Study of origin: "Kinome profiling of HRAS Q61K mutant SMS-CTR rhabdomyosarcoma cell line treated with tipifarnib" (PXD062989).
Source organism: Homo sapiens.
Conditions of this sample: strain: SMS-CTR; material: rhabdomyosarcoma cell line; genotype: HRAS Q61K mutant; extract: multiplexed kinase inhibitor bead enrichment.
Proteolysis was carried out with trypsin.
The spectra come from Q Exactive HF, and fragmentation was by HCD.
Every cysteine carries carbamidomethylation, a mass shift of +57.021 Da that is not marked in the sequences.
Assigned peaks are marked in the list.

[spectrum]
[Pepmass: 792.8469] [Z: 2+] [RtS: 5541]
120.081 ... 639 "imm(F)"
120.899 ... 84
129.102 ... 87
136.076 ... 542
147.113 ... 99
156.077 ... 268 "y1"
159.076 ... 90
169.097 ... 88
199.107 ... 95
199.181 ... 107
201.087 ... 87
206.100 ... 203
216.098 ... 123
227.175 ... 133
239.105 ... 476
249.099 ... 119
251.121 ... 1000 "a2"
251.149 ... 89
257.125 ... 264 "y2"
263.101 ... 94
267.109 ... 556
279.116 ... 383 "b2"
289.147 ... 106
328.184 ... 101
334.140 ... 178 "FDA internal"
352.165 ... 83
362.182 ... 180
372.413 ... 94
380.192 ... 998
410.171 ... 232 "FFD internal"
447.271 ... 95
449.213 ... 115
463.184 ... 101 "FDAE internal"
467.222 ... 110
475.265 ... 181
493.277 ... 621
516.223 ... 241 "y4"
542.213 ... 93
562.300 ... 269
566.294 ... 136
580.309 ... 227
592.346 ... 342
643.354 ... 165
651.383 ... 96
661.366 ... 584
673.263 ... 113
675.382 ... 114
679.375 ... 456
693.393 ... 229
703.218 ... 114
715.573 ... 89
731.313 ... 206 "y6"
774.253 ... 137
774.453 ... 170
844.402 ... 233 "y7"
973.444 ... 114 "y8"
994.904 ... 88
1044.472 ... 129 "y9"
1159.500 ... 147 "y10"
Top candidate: MFFDAELSQMQTH
Est. probability: 0.99
PTMs: none
Formula: C69H101N17O22S2
Precursor mass error: +2.8 ppm
Protein: Keratin, type II cytoskeletal 5 (KRT5, P13647)
Precursor neutral mass: 1583.679 Da
Specificity: one end was not made by the enzyme
Stretches of unproven order: M1-F2, S8-Q9, M10-Q11